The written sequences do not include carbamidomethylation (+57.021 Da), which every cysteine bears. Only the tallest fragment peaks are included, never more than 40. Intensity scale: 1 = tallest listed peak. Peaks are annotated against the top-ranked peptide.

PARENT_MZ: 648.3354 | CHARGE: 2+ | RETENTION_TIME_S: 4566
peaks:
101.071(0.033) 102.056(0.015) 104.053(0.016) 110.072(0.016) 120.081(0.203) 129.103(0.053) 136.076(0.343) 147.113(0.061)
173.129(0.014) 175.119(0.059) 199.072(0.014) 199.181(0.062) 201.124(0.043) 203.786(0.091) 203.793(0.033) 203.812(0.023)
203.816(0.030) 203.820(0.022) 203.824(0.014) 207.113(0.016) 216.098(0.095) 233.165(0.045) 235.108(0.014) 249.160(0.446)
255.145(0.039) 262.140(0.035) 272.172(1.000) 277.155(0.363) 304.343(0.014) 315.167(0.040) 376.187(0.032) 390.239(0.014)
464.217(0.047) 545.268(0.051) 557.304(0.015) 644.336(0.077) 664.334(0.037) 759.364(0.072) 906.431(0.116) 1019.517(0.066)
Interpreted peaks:
120.081,imm. F
136.076,imm. Y
175.119,y(1)+
249.160,a(2)+
255.145,y(2)-NH3+
272.172,y(2)+
277.155,b(2)+
376.187,IFD internal
390.239,b(3)+
545.268,y(5)+
644.336,y(6)+
759.364,y(7)+
906.431,y(8)+
1019.517,y(9)+
ID: IYIFDVGTDPR
Assignment confidence: 99%
Runners-up: none found
PTMs: none; Molecular formula: C60H90N14O18; Error: +0.4 ppm; Share of listed intensity explained: 76%; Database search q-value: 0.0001; Neutral mass: 1294.656 Da

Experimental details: The proteins had been digested by trypsin. Measured on Q Exactive.